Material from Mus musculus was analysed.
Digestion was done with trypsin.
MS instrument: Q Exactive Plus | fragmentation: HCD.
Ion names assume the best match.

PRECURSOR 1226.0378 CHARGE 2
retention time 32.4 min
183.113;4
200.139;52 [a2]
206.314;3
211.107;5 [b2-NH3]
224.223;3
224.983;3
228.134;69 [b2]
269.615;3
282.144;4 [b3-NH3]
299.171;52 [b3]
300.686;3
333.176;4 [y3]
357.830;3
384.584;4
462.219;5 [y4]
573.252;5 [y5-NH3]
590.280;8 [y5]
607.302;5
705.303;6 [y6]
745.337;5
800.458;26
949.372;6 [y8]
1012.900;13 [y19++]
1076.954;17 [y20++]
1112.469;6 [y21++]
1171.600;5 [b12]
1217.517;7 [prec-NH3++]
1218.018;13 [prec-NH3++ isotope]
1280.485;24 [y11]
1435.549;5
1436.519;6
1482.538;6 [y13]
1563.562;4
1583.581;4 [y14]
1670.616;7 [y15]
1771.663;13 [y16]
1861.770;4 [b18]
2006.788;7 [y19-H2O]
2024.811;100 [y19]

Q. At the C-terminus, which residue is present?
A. Residue: lysine (K).

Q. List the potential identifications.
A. NLAKPGVTSTSDSEDEDDQEGEK - very high

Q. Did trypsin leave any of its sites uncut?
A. Missed sites: 0.

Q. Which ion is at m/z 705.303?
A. Ion y6 is the peak at m/z 705.303: the last 6 residues (DQEGEK), charge 1+.

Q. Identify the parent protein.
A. PC4 and SFRS1-interacting protein (Psip1, Q99JF8), residues 262 to 284.

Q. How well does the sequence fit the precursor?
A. Computed m/z 1226.0357, giving +1.7 ppm error.